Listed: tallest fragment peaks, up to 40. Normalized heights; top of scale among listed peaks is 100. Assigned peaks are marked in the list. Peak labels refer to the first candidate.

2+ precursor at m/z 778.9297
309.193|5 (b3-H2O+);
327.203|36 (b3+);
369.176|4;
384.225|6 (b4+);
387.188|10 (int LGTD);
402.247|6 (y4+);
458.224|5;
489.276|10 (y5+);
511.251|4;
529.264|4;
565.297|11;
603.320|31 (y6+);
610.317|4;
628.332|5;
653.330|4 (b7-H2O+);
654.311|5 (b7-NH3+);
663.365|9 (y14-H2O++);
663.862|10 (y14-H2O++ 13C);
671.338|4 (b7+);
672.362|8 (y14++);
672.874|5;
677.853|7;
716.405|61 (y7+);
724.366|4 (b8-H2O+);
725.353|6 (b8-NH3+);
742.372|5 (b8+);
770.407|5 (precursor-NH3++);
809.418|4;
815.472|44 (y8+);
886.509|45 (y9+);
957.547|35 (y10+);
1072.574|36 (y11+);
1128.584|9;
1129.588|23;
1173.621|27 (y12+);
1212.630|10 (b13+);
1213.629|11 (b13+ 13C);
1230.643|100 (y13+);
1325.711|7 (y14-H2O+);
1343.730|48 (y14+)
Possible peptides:
1. NVLGTDAAVLNSGGIR (0.90)
Modified residues: none; Formula: C65H113N21O23; Calculated monoisotopic mass: 1555.8318 Da; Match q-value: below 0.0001; Species: Myxococcus xanthus; Precursor neutral mass: 1555.845 Da

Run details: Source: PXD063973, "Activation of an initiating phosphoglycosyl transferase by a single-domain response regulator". Species of origin: Myxococcus xanthus DK 1622. The sample: strain: DK1622 background; material: cells. The protease used was trypsin. Data were collected with HCD fragmentation on Orbitrap Exploris 480.